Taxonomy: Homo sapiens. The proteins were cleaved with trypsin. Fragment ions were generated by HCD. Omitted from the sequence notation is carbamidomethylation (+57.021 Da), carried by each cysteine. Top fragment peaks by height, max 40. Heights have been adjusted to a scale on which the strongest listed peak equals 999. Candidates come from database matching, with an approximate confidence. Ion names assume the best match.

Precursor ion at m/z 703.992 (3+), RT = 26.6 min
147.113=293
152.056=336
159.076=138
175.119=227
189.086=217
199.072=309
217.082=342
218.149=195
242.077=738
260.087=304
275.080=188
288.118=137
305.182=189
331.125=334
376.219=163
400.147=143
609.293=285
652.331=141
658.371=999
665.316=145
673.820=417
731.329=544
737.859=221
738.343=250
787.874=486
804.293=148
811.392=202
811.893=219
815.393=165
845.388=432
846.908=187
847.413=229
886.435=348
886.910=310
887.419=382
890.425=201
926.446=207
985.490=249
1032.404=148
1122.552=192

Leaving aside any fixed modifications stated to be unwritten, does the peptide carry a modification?
Yes. Reportable: carbamylation on the N-terminus.

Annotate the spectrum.
147.113 [y1], 159.076 [AS internal], 218.149 [y2], 242.077 [b2-18], 260.087 [b2], 288.118 [EAS internal], 305.182 [y3], 331.125 [b3], 376.219 [y4], 400.147 [b4-18], 652.331 [y6], 665.316 [y12-17^2+], 673.820 [y12^2+], 737.859 [y14^2+], 811.392 [y15^2+], 811.893 [y15^2+ isotope], 815.393 [y7], 846.908 [y16^2+], 847.413 [y16^2+ isotope], 886.435 [y8], 890.425 [y17^2+], 985.490 [y9], 1122.552 [y10]

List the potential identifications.
(carb)-SEASAFGASHHVAYFEASAK (99%)